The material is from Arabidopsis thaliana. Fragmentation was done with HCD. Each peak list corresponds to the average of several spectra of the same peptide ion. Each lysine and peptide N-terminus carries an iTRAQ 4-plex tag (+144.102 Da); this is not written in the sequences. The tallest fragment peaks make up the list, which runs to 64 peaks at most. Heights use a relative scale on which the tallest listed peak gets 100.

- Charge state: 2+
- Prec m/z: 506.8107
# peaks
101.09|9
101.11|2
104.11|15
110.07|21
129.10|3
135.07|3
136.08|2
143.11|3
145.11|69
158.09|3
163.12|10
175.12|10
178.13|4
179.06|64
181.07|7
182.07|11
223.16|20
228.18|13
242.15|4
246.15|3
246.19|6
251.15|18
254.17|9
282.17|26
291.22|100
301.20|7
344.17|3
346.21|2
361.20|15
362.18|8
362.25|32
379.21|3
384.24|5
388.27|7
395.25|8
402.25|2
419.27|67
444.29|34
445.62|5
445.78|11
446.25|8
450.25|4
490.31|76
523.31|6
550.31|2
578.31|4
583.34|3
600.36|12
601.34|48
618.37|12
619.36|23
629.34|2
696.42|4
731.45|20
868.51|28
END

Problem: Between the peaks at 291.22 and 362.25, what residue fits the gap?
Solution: Peak-to-peak difference 71.03; matches alanine (A), residue mass 71.04.

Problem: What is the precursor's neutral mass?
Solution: Subtract 1.00728 from the m/z and multiply the result by 2: 1011.607 Da.

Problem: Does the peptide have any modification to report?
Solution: No.

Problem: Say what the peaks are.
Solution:
- Imm-H, 110.07
- cleaved tag, 145.11
- int LQ, 242.15
- a1, 254.17
- b1, 282.17
- y1, 291.22
- y2, 362.25
- b2, 395.25
- y3-NH3, 402.25
- y3, 419.27
- y4, 490.31
- b3, 523.31
- y5-NH3, 601.34
- y5, 618.37
- y6, 731.45

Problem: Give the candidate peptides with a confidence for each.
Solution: HLQAGAK
Match probability: 99%

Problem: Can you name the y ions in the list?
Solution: y1, y2, y3, y4, y5 and y6.

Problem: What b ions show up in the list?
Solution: b1, b2 and b3.